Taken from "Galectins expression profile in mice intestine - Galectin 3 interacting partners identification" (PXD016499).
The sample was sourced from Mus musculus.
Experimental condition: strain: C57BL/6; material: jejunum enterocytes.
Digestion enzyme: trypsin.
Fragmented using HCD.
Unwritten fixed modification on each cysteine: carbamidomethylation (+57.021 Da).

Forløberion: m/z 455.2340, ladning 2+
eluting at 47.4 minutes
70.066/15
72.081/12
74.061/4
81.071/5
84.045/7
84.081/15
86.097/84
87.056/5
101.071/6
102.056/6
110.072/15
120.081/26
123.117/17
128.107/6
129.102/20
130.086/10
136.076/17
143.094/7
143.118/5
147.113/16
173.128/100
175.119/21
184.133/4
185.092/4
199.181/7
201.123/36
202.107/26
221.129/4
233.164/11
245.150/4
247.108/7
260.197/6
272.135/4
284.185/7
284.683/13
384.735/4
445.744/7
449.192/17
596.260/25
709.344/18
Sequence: SLLFCNR - 0.99
Modified residues: only the fixed ones
Molecular formula: C39H64N12O11S
Share of listed intensity explained: 54%
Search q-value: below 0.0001
Species: Mus musculus
Order not fixed by the main ion series: S1-L2, C5-N6
Labelled peaks:
70.066/15 ?
72.081/12 ?
74.061/4 ?
81.071/5 ?
84.045/7 ?
84.081/15 ?
86.097/84 imm. L/I
87.056/5 imm. N
101.071/6 ?
102.056/6 ?
110.072/15 ?
120.081/26 imm. F
123.117/17 ?
128.107/6 ?
129.102/20 ?
130.086/10 ?
136.076/17 ?
143.094/7 ?
143.118/5 ?
147.113/16 ?
173.128/100 a2
175.119/21 y1
184.133/4 ?
185.092/4 ?
199.181/7 ?
201.123/36 b2
202.107/26 ?
221.129/4 ?
233.164/11 ?
245.150/4 ?
247.108/7 ?
260.197/6 ?
272.135/4 y2-NH3
284.185/7 ?
284.683/13 ?
384.735/4 ?
445.744/7 ?
449.192/17 y3
596.260/25 y4
709.344/18 y5